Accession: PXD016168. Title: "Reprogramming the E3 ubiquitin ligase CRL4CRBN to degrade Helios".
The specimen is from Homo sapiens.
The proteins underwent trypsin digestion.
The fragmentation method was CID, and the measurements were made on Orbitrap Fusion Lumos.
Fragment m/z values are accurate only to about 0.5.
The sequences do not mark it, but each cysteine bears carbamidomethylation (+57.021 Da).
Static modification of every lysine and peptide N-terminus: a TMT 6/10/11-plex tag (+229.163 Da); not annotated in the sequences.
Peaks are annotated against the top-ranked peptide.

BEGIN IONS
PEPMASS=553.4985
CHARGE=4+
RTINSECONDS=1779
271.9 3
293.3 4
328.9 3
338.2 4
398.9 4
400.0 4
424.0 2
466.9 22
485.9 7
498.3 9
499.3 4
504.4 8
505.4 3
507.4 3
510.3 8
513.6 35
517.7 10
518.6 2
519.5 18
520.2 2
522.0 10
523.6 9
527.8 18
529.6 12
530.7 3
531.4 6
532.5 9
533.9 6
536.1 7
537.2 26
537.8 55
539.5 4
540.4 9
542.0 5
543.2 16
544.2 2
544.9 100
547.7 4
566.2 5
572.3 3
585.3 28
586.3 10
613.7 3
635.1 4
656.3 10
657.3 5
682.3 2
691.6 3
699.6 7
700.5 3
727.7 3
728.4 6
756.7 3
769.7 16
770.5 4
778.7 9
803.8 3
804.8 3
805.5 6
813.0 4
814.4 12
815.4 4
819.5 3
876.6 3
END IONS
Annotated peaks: 338.2: y2, 498.3: y3, 585.3: y4, 656.3: y5, 814.4: y7, 466.9: b9+++, 778.7: b11++, 519.5: b11+++, 543.2: b12+++, 544.9: y9-H2O++, 769.7: b11-H2O++, 513.6: b11-H2O+++, 499.3: y3 M+1, 586.3: y4 M+1, 657.3: y5 M+1, 815.4: y7 M+1
What it could be:
  CPTGWHHYEGTASCYR (near certain)
PTMs: only the fixed ones
Chemical formula: C93[13C]4H136N27[15N]O28S2
Calculated monoisotopic mass: 2209.9625 Da
Error: +1.1 ppm
Backbone bonds with an ion: 5 of 15
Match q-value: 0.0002
Protein match: Integral membrane protein DGCR2/IDD (DGCR2, P98153)
Protein's organism: Homo sapiens
Measured neutral mass: 2209.965 Da